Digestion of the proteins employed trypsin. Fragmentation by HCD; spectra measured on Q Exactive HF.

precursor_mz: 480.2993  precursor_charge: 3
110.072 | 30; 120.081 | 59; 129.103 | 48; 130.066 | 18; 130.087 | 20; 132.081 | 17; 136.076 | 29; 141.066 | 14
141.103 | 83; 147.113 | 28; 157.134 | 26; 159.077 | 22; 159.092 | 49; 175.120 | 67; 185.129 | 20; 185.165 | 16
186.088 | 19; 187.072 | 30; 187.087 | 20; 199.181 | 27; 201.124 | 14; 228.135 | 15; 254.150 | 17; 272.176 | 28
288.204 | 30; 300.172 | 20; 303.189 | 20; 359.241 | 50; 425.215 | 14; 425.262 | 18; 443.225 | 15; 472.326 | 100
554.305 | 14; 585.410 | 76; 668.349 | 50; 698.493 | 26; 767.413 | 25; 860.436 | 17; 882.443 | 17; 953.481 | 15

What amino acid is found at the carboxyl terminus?
Arginine, written R.

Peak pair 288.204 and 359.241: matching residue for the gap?
Between the peaks lies a gap of 71.037, matching alanine (A), for which the residue mass is 71.037.

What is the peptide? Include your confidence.
1. INNTIGQILLAIR: very strong

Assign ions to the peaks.
175.12,y1
228.14,b2
288.20,y2
359.24,y3
425.22,b4-H2O
443.23,b4
472.33,y4
585.41,y5
698.49,y6